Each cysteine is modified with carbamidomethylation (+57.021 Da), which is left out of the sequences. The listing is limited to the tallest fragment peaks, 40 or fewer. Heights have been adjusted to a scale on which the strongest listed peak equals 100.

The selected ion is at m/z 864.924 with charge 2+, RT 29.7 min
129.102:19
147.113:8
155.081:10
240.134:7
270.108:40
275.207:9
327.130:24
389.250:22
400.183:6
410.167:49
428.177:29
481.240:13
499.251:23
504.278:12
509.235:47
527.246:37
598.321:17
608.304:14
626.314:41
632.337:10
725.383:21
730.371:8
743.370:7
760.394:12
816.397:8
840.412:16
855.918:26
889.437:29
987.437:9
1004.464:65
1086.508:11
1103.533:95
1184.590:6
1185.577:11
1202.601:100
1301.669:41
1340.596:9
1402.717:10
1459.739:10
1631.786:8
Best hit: PGDGTVVVDEQQDNKK
Posterior probability: 99%
Runners-up: none found
Modified residues: none | Chemical formula: C71H117N21O29 | Calculated mass: 1727.8326 Da | Intensity explained: 98% | Bonds covered: 15 of 15 | Protein's organism: Bos taurus | Stretches of unproven order: none
Assigned peaks:
129.102: y1-H2O
147.113: y1
155.081: b2
270.108: b3
275.207: y2
327.130: b4
389.250: y3
400.183: a5
410.167: b5-H2O
428.177: b5
499.251: a6
504.278: y4
509.235: b6-H2O
527.246: b6
598.321: a7
608.304: b7-H2O
626.314: b7
632.337: y5
725.383: b8
730.371: y13^2
743.370: y6-NH3
760.394: y6
816.397: y15^2
840.412: b9
855.918: precursor-H2O^2
889.437: y7
987.437: y8-NH3
1004.464: y8
1086.508: y9-NH3
1103.533: y9
1184.590: y10-H2O
1185.577: y10-NH3
1202.601: y10
1301.669: y11
1340.596: b13
1402.717: y12
1459.739: y13
1631.786: y15

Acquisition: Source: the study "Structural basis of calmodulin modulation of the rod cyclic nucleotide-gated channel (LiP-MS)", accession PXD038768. Sample species: Bos taurus. The sample: material: rod outer segment membranes. The digest was prepared with trypsin. Data were collected with HCD fragmentation on Orbitrap Exploris 480.